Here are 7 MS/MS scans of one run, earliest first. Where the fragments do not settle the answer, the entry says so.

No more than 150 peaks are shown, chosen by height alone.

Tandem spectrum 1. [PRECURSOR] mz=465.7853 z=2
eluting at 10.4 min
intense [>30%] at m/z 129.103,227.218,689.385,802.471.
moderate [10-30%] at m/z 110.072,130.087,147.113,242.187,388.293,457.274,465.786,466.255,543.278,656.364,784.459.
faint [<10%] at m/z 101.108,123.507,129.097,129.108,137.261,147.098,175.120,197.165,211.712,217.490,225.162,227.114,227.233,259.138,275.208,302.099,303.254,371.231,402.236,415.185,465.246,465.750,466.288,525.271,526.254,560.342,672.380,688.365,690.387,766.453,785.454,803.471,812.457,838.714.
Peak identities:
101.108 a1
129.103 y1-H2O
130.087 y1-NH3
147.113 y1
225.162 b2-NH3
242.187 b2
275.208 y2
371.231 b3
415.185 int. EEGV
457.274 precursor-NH3^2+
465.786 precursor^2+
466.288 precursor^2+ isotope
560.342 y5
656.364 b6
689.385 y6
690.387 y6 isotope
766.453 b7-H2O
784.459 b7
802.471 y7
803.471 y7 isotope
Peptide call: KLEEGVKK, 45%; KELEGVKK, 5%; something else, 50%
These differ by one swap of neighbours.

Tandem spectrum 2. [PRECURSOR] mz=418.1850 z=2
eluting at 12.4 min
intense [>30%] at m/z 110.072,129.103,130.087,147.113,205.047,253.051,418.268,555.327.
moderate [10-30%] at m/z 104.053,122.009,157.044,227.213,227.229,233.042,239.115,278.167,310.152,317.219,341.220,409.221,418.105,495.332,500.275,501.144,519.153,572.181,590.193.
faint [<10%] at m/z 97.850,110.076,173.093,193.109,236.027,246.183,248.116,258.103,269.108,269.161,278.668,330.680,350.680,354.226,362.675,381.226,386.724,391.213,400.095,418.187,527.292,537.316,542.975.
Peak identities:
104.053 M immonium
110.072 H immonium
122.009 a1
129.103 y1-H2O
130.087 y1-NH3
147.113 y1
173.093 int. TA
239.115 int. HT
246.183 y2
253.051 a2
269.108 int. MH
269.161 y5-H2O^2+
278.167 y5^2+
278.668 y5^2+ isotope
310.152 int. HTA
317.219 y3
400.095 b3-H2O
409.221 int. HTAV
418.187 precursor^2+
501.144 b4-H2O
519.153 b4
537.316 y5-H2O
555.327 y5
572.181 b5-H2O
590.193 b5
Peptide call: C[+45.9877]MHTAVK, 70%; something else, 30%

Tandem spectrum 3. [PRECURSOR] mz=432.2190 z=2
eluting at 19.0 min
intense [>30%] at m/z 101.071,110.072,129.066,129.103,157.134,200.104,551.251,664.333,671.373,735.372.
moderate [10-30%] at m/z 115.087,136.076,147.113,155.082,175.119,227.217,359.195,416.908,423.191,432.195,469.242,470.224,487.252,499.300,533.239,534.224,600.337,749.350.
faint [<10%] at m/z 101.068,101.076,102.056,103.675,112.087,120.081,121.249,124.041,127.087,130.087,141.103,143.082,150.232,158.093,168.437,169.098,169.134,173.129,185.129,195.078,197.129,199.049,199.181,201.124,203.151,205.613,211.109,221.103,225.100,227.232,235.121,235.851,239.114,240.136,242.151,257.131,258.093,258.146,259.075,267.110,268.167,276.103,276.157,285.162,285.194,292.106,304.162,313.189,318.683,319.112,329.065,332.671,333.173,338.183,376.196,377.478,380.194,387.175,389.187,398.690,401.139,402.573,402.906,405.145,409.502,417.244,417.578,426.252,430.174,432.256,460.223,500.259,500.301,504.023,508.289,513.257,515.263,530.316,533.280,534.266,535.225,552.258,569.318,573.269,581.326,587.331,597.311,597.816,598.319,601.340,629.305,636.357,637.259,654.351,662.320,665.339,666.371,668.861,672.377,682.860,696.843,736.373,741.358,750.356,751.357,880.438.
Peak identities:
101.071 a2
102.056 E immonium
129.066 b2
129.103 y1-H2O
130.087 y1-NH3
147.113 y1
200.104 b3
258.146 y2-H2O
276.157 y2
285.194 a4
313.189 b4
332.671 y5^2+
333.173 y5^2+ isotope
359.195 y3-CH4SO
389.187 int. LQM(ox)
405.145 int. QM(ox)E
423.191 y3
460.223 int. ALQM(ox)
487.252 y4-CH4SO
533.239 y4-H2O
534.224 y4-NH3
535.225 y4-NH3 isotope
551.251 y4
552.258 y4 isotope
600.337 y5-CH4SO
601.340 y5-CH4SO isotope
664.333 y5
665.339 y5 isotope
671.373 y6-CH4SO
672.377 y6-CH4SO isotope
735.372 y6
736.373 y6 isotope
Peptide call: GAALQM(ox)EK, 95%

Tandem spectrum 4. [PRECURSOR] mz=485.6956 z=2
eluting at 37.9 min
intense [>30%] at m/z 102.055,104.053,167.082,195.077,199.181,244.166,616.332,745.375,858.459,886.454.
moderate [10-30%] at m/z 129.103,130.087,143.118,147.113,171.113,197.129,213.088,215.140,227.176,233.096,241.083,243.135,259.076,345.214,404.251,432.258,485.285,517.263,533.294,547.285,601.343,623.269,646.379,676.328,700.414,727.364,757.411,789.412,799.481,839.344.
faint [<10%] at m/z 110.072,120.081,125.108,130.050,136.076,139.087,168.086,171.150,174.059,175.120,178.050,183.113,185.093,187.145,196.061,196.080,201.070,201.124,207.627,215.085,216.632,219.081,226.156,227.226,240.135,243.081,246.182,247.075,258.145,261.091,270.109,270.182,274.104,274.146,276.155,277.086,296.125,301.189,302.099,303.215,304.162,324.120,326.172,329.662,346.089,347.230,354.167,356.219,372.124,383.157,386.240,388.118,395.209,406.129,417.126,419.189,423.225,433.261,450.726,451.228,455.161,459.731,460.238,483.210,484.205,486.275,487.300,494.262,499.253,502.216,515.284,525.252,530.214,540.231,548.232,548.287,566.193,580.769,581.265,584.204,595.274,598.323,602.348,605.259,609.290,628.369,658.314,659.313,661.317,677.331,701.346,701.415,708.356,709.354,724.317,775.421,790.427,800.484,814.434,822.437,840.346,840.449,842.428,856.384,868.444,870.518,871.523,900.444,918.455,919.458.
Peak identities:
102.055 E immonium
104.053 M immonium
120.081 F immonium
129.103 y1-H2O
130.087 y1-NH3
147.113 y1
219.081 a2
247.075 b2
258.145 y2-H2O
276.155 y2
423.225 y3
494.262 y4
609.290 y5
724.317 y6
839.344 y7
840.346 y7 isotope
Peptide call: MDDDAFEK, 90%
Probably mixed in: EM(ox)EMELEDERK [z=3] - b2 277.086, y2 303.215, b3 406.129, y3 432.258, y4 547.285, y5 676.328, y6 789.412, y7 918.455

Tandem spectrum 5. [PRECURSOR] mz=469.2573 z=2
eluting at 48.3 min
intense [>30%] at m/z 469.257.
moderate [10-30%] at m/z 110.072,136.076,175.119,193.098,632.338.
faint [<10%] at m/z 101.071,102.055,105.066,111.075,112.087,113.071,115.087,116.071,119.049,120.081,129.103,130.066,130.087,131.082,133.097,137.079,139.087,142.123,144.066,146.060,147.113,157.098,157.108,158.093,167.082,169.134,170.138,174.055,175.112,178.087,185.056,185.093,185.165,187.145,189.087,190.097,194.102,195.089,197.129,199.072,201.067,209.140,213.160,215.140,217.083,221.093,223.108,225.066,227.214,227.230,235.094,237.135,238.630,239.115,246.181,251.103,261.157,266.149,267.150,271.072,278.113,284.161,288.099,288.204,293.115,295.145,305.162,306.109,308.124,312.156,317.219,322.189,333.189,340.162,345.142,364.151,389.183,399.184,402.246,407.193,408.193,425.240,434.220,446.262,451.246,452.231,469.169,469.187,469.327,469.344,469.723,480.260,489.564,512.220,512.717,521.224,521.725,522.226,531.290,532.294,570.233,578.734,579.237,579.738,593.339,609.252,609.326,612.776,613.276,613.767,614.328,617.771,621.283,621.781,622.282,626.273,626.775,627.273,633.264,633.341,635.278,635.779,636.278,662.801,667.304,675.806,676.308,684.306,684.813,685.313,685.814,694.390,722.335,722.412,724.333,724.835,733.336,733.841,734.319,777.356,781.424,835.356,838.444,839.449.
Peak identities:
112.087 R-NH3 immonium
120.081 F immonium
129.103 a2
139.087 b2-H2O
157.098 b2
157.108 y1-H2O
158.093 y1-NH3
175.119 y1
333.189 y3
469.257 precursor^2+
480.260 y4
593.339 y5
694.390 y6
781.424 y7
838.444 y8
839.449 y8 isotope
Peptide call: VGSTIFGTR, 55%; something else, 45%

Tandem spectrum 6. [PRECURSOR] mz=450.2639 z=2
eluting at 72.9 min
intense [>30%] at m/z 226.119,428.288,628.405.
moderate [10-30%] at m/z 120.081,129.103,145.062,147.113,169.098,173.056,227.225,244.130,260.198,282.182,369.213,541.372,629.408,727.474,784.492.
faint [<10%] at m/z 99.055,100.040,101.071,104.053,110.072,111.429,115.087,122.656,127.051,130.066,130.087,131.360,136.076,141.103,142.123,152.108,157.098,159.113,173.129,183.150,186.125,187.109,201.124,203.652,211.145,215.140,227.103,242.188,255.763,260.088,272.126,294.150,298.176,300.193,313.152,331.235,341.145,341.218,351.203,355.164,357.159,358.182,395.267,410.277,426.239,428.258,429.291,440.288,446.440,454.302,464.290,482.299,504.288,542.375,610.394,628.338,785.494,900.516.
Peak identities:
129.103 y1-H2O
130.087 y1-NH3
147.113 y1
226.119 b2-H2O
227.103 b2-NH3
242.188 y2-H2O
244.130 b2
260.198 y2
331.235 y3
341.145 b3-H2O
541.372 y5
542.375 y5 isotope
Peptide call: KDDPIALK, 80%; something else, 20%

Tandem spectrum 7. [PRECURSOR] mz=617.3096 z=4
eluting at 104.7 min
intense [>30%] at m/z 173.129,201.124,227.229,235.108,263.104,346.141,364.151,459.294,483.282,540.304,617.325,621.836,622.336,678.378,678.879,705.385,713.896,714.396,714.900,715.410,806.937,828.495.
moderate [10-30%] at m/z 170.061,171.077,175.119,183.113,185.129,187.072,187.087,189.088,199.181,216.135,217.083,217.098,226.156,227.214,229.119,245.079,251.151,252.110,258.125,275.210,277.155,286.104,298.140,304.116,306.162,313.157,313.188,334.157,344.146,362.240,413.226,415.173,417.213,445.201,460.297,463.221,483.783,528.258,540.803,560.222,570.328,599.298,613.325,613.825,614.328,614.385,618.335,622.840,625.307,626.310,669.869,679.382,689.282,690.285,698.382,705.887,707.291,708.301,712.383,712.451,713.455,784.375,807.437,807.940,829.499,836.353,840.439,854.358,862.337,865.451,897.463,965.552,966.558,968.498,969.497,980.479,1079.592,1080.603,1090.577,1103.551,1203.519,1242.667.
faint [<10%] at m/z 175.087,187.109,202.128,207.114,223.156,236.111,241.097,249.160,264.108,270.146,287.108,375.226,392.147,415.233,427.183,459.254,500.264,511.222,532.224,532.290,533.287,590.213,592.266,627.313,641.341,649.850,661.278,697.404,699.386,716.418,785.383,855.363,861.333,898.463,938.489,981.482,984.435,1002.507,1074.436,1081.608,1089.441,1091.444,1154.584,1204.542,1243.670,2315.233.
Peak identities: no assignments
Peptide call: none found

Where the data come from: The sample is from Danio rerio. Proteins were cut into peptides with trypsin. The fragmentation method was HCD.